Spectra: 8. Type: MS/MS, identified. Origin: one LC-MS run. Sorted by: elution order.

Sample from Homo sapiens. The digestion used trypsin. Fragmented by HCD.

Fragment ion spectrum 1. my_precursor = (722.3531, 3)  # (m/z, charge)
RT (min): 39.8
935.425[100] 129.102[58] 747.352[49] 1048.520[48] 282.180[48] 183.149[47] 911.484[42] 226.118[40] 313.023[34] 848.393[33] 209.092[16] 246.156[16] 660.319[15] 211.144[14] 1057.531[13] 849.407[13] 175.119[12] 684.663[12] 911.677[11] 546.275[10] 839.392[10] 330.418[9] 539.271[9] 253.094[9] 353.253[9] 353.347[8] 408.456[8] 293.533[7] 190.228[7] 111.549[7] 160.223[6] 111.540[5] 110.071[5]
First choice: DKPIAVGSMSMLSTSNYHAR
Reliability: probable
Monoisotopic mass: 2164.0405 Da
Residues the ladder does not order: D1-M11, Y17-H18
Ions assigned: 175.119 is y1, 246.156 is y2, 546.275 is y4, 660.319 is y5, 747.352 is y6, 848.393 is y7, 935.425 is y8, 1048.520 is y9, 226.118 is b2-H2O, 183.149 is int. PI-CO, 211.144 is int. PI, 282.180 is int. PIA, 110.071 is imm H

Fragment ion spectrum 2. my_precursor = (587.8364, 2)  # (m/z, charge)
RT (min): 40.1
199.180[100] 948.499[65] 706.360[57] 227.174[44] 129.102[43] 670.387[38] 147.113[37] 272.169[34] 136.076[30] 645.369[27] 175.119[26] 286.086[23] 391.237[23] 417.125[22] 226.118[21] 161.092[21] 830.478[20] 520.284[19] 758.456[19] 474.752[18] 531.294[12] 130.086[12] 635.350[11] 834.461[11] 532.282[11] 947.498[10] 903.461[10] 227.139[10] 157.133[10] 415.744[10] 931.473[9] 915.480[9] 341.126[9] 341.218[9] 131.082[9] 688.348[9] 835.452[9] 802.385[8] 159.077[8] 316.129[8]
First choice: ILNKWEMLK
Reliability: secure
Monoisotopic mass: 1173.6580 Da
Residues the ladder does not order: none
Ions assigned: 147.113 is y1, 391.237 is y3, 520.284 is y4, 706.360 is y5, 834.461 is y6, 948.499 is y7, 474.752 is y7^2, 531.294 is y8^2, 227.174 is b2, 341.218 is b3, 915.480 is b7, 129.102 is y1-H2O, 130.086 is y1-NH3, 688.348 is y5-H2O, 931.473 is y7-NH3, 199.180 is a2, 316.129 is int. WE

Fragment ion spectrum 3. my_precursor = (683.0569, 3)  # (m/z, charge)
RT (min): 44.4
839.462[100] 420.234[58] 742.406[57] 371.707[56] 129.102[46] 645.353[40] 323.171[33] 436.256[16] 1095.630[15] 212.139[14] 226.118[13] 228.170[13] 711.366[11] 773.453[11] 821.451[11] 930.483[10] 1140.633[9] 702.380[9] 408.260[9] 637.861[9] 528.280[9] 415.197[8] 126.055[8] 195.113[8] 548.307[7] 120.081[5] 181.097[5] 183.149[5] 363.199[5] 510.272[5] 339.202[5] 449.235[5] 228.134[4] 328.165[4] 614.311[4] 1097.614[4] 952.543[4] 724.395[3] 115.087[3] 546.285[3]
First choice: VKPTFSLPPQLPPPVNTSK
Reliability: probable
Monoisotopic mass: 2046.1514 Da
Residues the ladder does not order: V1-K2, P3-L7, P8-Q10, N16-K19
Ions assigned: 449.235 is y4, 548.307 is y5, 645.353 is y6, 742.406 is y7, 371.707 is y7^2, 839.462 is y8, 420.234 is y8^2, 952.543 is y9, 637.861 is y12^2, 228.170 is b2, 773.453 is b7, 1095.630 is b10, 129.102 is y1-H2O, 724.395 is y7-H2O, 363.199 is y7-NH3^2, 821.451 is y8-H2O, 408.260 is b4-H2O, 195.113 is int. PP, 226.118 is int. PQ, 323.171 is int. PPQ, 339.202 is int. PQL, 436.256 is int. LPPQ, 120.081 is imm F

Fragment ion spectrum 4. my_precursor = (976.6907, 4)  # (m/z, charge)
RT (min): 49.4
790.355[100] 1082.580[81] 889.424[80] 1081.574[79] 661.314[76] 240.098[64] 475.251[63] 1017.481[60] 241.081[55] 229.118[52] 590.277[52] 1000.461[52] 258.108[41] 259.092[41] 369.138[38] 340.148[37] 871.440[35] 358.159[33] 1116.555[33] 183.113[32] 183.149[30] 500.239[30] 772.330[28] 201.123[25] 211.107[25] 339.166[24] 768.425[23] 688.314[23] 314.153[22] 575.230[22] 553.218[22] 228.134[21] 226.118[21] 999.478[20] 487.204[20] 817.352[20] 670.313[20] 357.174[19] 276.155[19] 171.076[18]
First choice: STEEQLEEQQQQEEEVEEVEVEQVQVEADAQEK isolated at M+1
Reliability: probable
Monoisotopic mass: 3901.7349 Da
Residues the ladder does not order: S1-Q5, E8-Q23, A30-Q31, E32-K33
Ions assigned: 276.155 is y2, 475.251 is y4, 590.277 is y5, 661.314 is y6, 790.355 is y7, 889.424 is y8, 1017.481 is y9, 1116.555 is y10, 575.230 is b5, 688.314 is b6, 817.352 is b7, 999.478 is y9-H2O, 1000.461 is y9-NH3, 500.239 is y9-H2O^2, 171.076 is b2-H2O, 201.123 is int. EV-CO, 211.107 is int. EV-H2O, 228.134 is int. QV, 229.118 is int. EV, 240.098 is int. EQ-H2O, 241.081 is int. EE-H2O, 258.108 is int. EQ, 259.092 is int. EE, 339.166 is int. VEQ-H2O, 340.148 is int. EEV-H2O, 357.174 is int. VEQ, 358.159 is int. EEV, 487.204 is int. EEEV

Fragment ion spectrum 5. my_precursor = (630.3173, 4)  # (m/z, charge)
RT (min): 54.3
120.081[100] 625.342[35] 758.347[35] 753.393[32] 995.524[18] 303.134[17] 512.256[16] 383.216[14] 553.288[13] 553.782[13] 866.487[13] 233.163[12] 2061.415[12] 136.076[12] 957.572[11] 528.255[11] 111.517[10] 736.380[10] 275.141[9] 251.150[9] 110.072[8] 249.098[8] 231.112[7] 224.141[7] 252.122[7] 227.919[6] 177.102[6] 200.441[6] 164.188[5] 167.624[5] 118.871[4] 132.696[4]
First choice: HLNYTEFTQFLQELQLEHAR isolated at M+1
Reliability: probable
Monoisotopic mass: 2516.2448 Da
Residues the ladder does not order: H1-L2, N3-Y4, T5-E6, F7-Q12, H18-R20
Ions assigned: 383.216 is y3, 512.256 is y4, 625.342 is y5, 753.393 is y6, 866.487 is y7, 995.524 is y8, 251.150 is b2, 528.255 is b4, 758.347 is b6, 736.380 is y6-NH3, 553.288 is y9-H2O^2, 553.782 is y9-NH3^2, 110.072 is imm H, 120.081 is imm F, 136.076 is imm Y

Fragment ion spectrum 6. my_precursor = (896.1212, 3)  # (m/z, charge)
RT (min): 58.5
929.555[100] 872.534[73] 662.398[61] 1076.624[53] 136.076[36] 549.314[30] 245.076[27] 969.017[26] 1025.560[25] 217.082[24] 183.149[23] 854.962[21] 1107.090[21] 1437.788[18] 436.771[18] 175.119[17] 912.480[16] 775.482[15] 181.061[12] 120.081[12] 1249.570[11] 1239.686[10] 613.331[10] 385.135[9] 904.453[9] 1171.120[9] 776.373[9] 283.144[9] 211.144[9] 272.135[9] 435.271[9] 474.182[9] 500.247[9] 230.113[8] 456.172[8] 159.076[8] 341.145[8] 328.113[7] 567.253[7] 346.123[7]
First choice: DETGAYLIDRDPTYFGPILNFLR
Reliability: secure
Monoisotopic mass: 2685.3439 Da
Residues the ladder does not order: D1-E2, G4-A5, R10-D11, P12-T13, F21-L22
Ions assigned: 175.119 is y1, 435.271 is y3, 549.314 is y4, 662.398 is y5, 775.482 is y6, 872.534 is y7, 436.771 is y7^2, 929.555 is y8, 1076.624 is y9, 1239.686 is y10, 1437.788 is y12, 854.962 is y14^2, 912.480 is y15^2, 969.017 is y16^2, 1025.560 is y17^2, 1107.090 is y18^2, 1171.120 is y20^2, 245.076 is b2, 346.123 is b3, 474.182 is b5, 1249.570 is b11, 328.113 is b3-H2O, 385.135 is b4-H2O, 456.172 is b5-H2O, 217.082 is a2, 159.076 is int. TG, 183.149 is int. PI-CO, 211.144 is int. PI, 230.113 is int. TGA, 272.135 is int. DR, 500.247 is int. IDRD, 120.081 is imm F, 136.076 is imm Y

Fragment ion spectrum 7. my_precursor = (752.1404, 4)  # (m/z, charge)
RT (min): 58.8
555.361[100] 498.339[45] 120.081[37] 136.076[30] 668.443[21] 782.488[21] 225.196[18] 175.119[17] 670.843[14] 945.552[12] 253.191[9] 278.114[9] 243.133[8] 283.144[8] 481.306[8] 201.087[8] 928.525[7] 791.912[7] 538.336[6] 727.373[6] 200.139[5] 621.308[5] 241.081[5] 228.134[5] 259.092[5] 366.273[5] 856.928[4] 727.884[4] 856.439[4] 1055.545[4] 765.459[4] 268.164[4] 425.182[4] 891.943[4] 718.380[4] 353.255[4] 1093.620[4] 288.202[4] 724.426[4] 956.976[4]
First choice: (+42.01)-LVLDKDMAEEGVLEEAEFYNIGPLIR
Reliability: probable
Monoisotopic mass: 3004.5103 Da
Residues the ladder does not order: L1-F18, P23-L24
Ions assigned: 175.119 is y1, 288.202 is y2, 498.339 is y4, 555.361 is y5, 668.443 is y6, 782.488 is y7, 945.552 is y8, 538.336 is y5-NH3, 765.459 is y7-NH3, 928.525 is y8-NH3, 200.139 is int. NI-CO, 201.087 is int. AE, 228.134 is int. NI, 241.081 is int. EE-H2O, 243.133 is int. LE, 259.092 is int. EE, 268.164 is int. IGP, 278.114 is int. YN, 425.182 is int. FYN, 120.081 is imm F, 136.076 is imm Y

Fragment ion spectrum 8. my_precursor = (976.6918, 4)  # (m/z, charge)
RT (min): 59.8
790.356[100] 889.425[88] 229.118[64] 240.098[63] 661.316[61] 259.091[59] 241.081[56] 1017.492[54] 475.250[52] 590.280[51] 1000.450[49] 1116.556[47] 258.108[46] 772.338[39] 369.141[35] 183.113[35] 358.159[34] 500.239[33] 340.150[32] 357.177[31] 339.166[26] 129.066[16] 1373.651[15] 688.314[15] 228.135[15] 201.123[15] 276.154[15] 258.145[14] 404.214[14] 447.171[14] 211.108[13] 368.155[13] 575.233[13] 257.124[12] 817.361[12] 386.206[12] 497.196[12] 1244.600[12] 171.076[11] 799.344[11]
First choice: STEEQLEEQQQQEEEVEEVEVEQVQVEADAQEK isolated at M+1
Reliability: probable
Monoisotopic mass: 3901.7349 Da
Residues the ladder does not order: S1-E4, E8-V21, E32-K33
Ions assigned: 276.154 is y2, 404.214 is y3, 475.250 is y4, 590.280 is y5, 661.316 is y6, 790.356 is y7, 889.425 is y8, 1017.492 is y9, 1116.556 is y10, 1244.600 is y11, 1373.651 is y12, 447.171 is b4, 575.233 is b5, 688.314 is b6, 817.361 is b7, 258.145 is y2-H2O, 386.206 is y3-H2O, 772.338 is y7-H2O, 1000.450 is y9-NH3, 500.239 is y9-H2O^2, 171.076 is b2-H2O, 799.344 is b7-H2O, 201.123 is int. EV-CO, 211.108 is int. EV-H2O, 228.135 is int. QV, 229.118 is int. EV, 240.098 is int. EQ-H2O, 241.081 is int. EE-H2O, 257.124 is int. QQ, 258.108 is int. EQ, 259.091 is int. EE, 339.166 is int. VEQ-H2O, 340.150 is int. EEV-H2O, 357.177 is int. VEQ, 358.159 is int. EEV